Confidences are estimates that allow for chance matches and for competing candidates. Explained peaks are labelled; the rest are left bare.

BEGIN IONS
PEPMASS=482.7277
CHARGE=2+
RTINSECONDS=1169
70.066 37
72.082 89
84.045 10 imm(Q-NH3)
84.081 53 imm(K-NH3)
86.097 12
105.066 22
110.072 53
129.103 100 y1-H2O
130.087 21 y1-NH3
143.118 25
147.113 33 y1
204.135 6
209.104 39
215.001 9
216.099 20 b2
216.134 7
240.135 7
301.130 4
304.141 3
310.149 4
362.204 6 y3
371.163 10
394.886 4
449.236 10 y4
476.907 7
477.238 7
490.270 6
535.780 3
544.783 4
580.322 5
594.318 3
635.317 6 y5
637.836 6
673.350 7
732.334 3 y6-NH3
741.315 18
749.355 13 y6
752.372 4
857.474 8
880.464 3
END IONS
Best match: SQNWSSQK
How sure: 0.99
PTMs: none | Intensity explained: 40% | Source protein: PHD finger protein 14 (Phf14, Q9D4H9) | Location: 301-308 | Measured neutral mass: 963.441 Da | Order taken from the database: S1-Q2, S6-Q7

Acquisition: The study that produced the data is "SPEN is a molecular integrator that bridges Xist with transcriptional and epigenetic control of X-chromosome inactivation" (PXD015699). Sample from Mus musculus. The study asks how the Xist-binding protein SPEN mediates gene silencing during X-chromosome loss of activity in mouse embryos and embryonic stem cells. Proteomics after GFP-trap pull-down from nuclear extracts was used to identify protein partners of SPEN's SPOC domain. Sample details: material: nuclear extract; extract: GFP-trap immunoprecipitate. The sample was digested using trypsin. Fragment spectra were generated by HCD and measured on Q Exactive HF-X.